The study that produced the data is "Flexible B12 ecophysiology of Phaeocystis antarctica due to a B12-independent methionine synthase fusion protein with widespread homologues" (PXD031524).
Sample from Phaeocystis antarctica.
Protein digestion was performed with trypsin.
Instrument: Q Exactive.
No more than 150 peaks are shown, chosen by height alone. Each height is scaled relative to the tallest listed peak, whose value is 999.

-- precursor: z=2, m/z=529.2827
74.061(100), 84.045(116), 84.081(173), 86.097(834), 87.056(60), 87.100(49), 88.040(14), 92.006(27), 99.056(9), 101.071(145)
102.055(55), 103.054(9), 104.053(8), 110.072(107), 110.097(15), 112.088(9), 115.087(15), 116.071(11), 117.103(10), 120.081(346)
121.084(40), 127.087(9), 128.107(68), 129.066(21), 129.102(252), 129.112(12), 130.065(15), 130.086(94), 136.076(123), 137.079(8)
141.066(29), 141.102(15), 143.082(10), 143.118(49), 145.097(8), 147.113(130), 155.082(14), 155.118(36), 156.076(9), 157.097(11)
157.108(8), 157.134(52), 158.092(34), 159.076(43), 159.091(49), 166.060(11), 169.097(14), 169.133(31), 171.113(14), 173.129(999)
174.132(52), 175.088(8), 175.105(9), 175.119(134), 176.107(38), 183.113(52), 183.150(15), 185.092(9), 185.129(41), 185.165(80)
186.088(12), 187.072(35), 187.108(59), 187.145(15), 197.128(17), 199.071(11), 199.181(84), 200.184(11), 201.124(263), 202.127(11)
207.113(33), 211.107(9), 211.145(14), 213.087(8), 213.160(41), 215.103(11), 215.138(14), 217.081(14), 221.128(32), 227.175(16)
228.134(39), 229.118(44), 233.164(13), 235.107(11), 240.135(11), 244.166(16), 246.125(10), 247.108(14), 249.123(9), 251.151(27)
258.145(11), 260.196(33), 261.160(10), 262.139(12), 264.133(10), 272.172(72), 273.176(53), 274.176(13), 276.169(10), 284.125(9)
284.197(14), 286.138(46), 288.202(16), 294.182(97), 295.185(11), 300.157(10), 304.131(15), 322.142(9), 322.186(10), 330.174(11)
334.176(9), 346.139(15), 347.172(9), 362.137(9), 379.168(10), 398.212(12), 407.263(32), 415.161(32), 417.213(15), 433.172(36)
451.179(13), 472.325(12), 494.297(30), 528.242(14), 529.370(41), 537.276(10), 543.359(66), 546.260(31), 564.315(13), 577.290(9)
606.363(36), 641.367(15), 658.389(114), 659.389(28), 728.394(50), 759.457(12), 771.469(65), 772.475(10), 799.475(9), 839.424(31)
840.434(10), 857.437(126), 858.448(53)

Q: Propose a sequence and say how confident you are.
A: TVESFSLFK
Confidence: very strong

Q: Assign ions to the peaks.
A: 147.113 [y1] | 294.182 [y2] | 407.263 [y3] | 494.297 [y4] | 641.367 [y5] | 728.394 [y6] | 857.437 [y7] | 201.124 [b2] | 129.102 [y1-18] | 130.086 [y1-17] | 276.169 [y2-18] | 839.424 [y7-18] | 183.113 [b2-18] | 546.260 [b5-18] | 74.061 [a1] | 173.129 [a2] | 199.071 [int ES-18] | 207.113 [int SF-28] | 211.107 [int VE-18] | 217.081 [int ES] | 229.118 [int VE] | 233.164 [int LF-28] | 235.107 [int SF] | 261.160 [int LF] | 304.131 [int SFS-18] | 322.142 [int SFS] | 451.179 [int ESFS] | 84.045 [Imm-E-18] | 84.081 [Imm-K-17] | 86.097 [Imm-L/I] | 102.055 [Imm-E] | 120.081 [Imm-F] | 87.100 [Imm-L/I M+1] | 121.084 [Imm-F M+1] | 174.132 [a2 M+1] | 202.127 [b2 M+1] | 295.185 [y2 M+1] | 840.434 [y7-18 M+1] | 858.448 [y7 M+1]